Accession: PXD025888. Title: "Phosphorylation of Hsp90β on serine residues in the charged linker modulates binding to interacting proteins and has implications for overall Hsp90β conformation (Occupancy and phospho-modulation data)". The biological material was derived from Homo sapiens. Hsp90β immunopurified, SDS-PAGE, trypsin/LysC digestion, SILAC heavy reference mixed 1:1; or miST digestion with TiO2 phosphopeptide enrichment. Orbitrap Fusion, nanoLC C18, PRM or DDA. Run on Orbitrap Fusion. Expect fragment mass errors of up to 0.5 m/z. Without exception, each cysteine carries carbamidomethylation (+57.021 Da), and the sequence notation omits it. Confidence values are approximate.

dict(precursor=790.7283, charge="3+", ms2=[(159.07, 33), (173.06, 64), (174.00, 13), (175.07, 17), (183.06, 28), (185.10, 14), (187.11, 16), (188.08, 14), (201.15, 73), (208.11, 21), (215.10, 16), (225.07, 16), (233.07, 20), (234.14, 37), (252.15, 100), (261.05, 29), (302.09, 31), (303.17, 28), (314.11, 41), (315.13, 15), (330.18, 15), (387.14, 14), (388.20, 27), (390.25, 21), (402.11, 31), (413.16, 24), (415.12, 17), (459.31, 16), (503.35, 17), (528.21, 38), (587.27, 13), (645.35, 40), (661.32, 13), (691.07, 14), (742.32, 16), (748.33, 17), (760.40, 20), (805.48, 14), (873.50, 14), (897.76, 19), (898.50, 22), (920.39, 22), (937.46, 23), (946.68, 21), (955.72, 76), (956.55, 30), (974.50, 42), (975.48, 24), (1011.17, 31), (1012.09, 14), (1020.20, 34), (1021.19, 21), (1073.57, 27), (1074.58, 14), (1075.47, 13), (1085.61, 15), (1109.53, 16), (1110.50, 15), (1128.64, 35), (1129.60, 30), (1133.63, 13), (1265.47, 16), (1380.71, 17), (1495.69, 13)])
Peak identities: 252.15 (y2 +PK[+8.0142]) | 388.20 (y3 +K[+8.0142]) | 459.31 (y4 +A) | 645.35 (y5 +W) | 760.40 (y6 +D) | 873.50 (y7 +L) | 974.50 (y8 +T) | 1073.57 (y9 +V) | 1380.71 (y12 +GNK[+8.0142]) | 691.07 (y12^2+) | 1495.69 (y13 +D) | 748.33 (y13^2+) | 955.72 (y17^2+) | 1020.20 (y18^2+ +E) | 1085.61 (y19^2+ +M) | 201.15 (b2 +EA) | 234.14 (y2-H2O) | 742.32 (y6-H2O) | 1011.17 (y18-H2O^2+) | 183.06 (b2-H2O) | 314.11 (b3-H2O) | 173.06 (a2) | 159.07 (immonium W) | 975.48 (y8 M+1) | 1074.58 (y9 M+1)
Leading candidate: EAMEDGEIDGNK[+8.0142]VTLDWAK[+8.0142]PK[+8.0142] (prob. 0.99)
PTMs: a heavy SILAC label on K12, a heavy SILAC label on K19 and a heavy SILAC label on K21
Monoisotopic mass: 2369.1635 Da
Mass error: -0.2 ppm
Share of listed intensity explained: 52%
Bonds covered: 13 of 20
From protein: Nucleolin (NCL, P19338)
Neutral mass: 2369.163 Da